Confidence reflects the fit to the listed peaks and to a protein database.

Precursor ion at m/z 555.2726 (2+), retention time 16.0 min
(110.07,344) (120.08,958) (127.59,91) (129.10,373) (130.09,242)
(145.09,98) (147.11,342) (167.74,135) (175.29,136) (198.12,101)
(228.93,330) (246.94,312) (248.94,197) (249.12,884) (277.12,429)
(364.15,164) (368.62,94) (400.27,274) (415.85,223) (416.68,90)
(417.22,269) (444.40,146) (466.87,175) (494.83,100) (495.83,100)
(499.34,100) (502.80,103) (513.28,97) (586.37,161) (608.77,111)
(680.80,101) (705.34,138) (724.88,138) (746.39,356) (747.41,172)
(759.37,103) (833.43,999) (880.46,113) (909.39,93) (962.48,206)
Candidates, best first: {"FESC(+57.02)SVPRK": "secure"}
PTMs: carbamidomethylation on C4
Chemical formula: C47H76N14O15S
Precursor error: -2.6 ppm
From protein: Guanylate cyclase soluble subunit alpha-1 (GUCY1A1, Q02108)
Measured neutral mass: 1108.531 Da
Order not fixed by the main ion series: P7-R8
Labelled peaks: imm F at 120.08, y(1)-H2O at 129.10, y(1)-NH3 at 130.09, y(1) at 147.11, a(2) at 249.12, b(2) at 277.12, b(3) at 364.15, y(3) at 400.27, y(7)++ at 417.22, y(4) at 499.34, y(5) at 586.37, y(6) at 746.39, y(7) at 833.43, y(8) at 962.48

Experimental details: Sample from Homo sapiens. For digestion, trypsin was used. Precursor fragmentation: HCD.